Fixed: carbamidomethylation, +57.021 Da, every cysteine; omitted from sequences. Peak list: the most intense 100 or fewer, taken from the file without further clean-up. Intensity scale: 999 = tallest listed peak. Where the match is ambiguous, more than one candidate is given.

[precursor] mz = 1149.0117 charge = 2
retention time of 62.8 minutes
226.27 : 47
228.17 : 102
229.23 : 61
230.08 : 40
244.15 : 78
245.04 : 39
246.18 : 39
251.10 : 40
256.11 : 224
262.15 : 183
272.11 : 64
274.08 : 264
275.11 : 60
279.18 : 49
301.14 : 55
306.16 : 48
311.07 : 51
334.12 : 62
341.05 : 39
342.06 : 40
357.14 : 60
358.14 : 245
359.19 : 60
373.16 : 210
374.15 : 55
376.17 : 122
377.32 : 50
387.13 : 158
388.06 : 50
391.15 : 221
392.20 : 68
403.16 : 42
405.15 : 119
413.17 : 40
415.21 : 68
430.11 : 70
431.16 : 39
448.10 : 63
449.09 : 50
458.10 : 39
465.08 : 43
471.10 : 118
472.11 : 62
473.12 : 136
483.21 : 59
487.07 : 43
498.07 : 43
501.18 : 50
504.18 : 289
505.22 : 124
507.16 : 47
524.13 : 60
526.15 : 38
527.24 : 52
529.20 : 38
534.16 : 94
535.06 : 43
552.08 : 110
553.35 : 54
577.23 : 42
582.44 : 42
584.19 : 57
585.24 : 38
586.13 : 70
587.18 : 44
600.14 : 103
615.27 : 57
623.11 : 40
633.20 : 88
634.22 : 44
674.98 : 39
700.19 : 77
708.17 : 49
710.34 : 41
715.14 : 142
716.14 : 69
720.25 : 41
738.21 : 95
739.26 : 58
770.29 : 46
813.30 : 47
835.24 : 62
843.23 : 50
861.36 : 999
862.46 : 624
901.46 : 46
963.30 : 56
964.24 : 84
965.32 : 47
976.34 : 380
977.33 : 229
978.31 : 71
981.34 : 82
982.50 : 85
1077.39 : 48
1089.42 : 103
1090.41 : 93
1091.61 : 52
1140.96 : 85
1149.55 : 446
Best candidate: DGTMFWNELNIDPMEIEDK
Posterior probability: 99%
Molecular formula: C100H149N23O35S2; Theoretical neutral mass: 2296.0028 Da; Share of listed intensity explained: 54%; Source protein: Blue-light photoreceptor (pfyP, O34627); Protein positions: 98-116; Measured neutral mass: 2296.009 Da
Assigned peaks:
861.36 y7+
862.46 y7+ iso1
976.34 y8+
504.18 y4+
274.08 b3+
977.33 y8+ iso1
256.11 b3-H2O+
391.15 y3+
373.16 y3-H2O+
262.15 y2+
387.13 b4-H2O+
505.22 y4+ iso1
405.15 b4+
552.08 b5+
1089.42 y9+
738.21 b6+
534.16 b5-H2O+
633.20 y5+
1140.96 p-NH3++
964.24 b8-NH3+
981.34 b8+
392.20 y3+ iso1
835.24 b7-NH3+
524.13 a5+
739.26 b6+ iso1
615.27 y5-H2O+
963.30 b8-H2O+
1077.39 b9-NH3+
965.32 b8-NH3+ iso1
634.22 y5+ iso1
535.06 b5-H2O+ iso1
720.25 b6-H2O+

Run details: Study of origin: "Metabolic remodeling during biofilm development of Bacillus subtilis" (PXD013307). Sample from Bacillus subtilis subsp. subtilis NCIB 3610 = ATCC 6051 = DSM 10. Recorded for this sample: strain: NCIB 3610; material: pellicle biofilm cells; time: 32 h. Digest: trypsin. Peptides were fragmented with HCD. Expect fragment mass errors of up to 0.5 m/z.